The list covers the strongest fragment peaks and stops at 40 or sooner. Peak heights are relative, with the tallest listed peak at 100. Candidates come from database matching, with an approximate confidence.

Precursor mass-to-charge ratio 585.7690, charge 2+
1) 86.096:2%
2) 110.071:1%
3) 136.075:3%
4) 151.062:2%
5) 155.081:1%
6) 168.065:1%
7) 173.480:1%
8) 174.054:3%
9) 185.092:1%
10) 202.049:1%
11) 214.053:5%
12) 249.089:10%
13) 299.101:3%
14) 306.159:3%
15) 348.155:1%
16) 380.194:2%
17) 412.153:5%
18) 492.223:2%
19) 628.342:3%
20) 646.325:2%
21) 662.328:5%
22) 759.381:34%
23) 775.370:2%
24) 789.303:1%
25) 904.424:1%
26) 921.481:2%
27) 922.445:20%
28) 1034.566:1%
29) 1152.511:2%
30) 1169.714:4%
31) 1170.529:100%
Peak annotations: 1170.529 p+ | 759.381 y(7)+ | 922.445 y(8)+ | 249.089 b(2)+ | 662.328 y(6)+ | 412.153 b(3)+ | 136.075 Imm-Y | 306.159 y(2)+ | 380.194 y(7)++ | 492.223 y(4)+ | 86.096 Imm-L/I | 348.155 b(3)-CH4SO+ | 185.092 b(2)-CH4SO+ | 904.424 y(8)-H2O+
Possible identities:
- TM[+15.9949]YPGIADRM (0.99)
PTMs: oxidation on M2
Molecular formula: C49H79N13O16S2
Precursor error: +2.2 ppm
Bonds covered: 5 of 9
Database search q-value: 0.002
Neutral mass: 1169.523 Da

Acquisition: The sample derives from Homo sapiens. Experimental condition: run type: fraction series; strain: SK-N-MC expressing HLA-A*02:01; material: cells; health: Ewing sarcoma; treatment: untreated; extract: HLA class I peptides (bb7.2 immunoprecipitation); fraction: 10. No protease was used to prepare these peptides. The peptides were measured on Orbitrap Fusion.